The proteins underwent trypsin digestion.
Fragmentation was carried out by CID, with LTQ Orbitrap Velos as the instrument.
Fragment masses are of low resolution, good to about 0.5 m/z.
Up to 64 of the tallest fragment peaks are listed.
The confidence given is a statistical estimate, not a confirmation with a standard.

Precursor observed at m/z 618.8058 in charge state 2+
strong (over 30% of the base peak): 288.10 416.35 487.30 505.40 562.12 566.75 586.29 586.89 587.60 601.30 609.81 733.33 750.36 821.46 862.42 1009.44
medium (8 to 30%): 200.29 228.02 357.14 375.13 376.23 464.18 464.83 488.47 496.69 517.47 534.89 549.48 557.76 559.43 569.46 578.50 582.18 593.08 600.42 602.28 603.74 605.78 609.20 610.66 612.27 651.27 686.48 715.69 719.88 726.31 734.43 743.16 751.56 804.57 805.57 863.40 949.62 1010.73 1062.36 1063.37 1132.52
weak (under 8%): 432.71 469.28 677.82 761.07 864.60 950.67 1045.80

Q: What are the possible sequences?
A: NLM(ox)EM(ox)VAQLR, probability 99%

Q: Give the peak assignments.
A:
- b2, 228.02
- y2, 288.10
- b3-H2O, 357.14
- b3, 375.13
- y3, 416.35
- y4-H2O, 469.28
- y4, 487.30
- y4 isotope, 488.47
- y8++, 505.40
- y9++, 562.12
- y5, 586.29
- precursor-H2O++, 609.81
- b5, 651.27
- y6, 733.33
- y6 isotope, 734.43
- b6, 750.36
- b6 isotope, 751.56
- b7, 821.46
- y7, 862.42
- y7 isotope, 863.40
- y8, 1009.44
- b9, 1062.36

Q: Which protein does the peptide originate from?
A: Chromodomain-helicase-DNA-binding protein 7 (CHD7, Q9P2D1), residues 2419 to 2428.

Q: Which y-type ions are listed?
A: y2, y3, y4, y5, y6, y7, y8 and y9.